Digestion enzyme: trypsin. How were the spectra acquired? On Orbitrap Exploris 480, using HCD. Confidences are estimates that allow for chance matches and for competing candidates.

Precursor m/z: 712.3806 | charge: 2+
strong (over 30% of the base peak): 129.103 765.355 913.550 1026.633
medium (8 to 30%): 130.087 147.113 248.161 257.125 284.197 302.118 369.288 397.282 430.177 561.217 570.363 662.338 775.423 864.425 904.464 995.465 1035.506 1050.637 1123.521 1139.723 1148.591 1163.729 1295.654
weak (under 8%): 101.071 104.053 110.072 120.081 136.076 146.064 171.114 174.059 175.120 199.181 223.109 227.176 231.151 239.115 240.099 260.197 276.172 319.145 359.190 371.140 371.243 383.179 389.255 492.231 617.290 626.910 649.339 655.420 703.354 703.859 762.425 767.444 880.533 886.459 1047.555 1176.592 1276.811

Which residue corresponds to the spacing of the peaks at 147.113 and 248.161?
With a residue mass of 101.048, threonine (T) matches the gap of 101.048.

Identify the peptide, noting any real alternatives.
KFLMEIGIDETK, very strong, 99%

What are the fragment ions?
147.113 is y1+, 248.161 is y2+, 492.231 is y4+, 662.338 is y6+, 775.423 is y7+, 904.464 is y8+, 1035.506 is y9+, 1148.591 is y10+, 1295.654 is y11+, 276.172 is b2+, 389.255 is b3+, 649.339 is b5+, 762.425 is b6+, 1047.555 is b9+, 1176.592 is b10+, 129.103 is y1-H2O+, 130.087 is y1-NH3+, 359.190 is y3-H2O+, 886.459 is y8-H2O+, 371.243 is b3-H2O+, 703.859 is precursor-NH3++, 104.053 is M immonium, 120.081 is F immonium
Further peaks fit a co-eluting peptide: IGIILGTRPEIIK, 2+, precursor 711.96. Ions: 171.114 is b2+, 260.197 is y2+, 284.197 is b3+, 397.282 is b4+, 913.550 is y8+, 1026.633 is y9+, 1050.637 is b10+, 1139.723 is y10+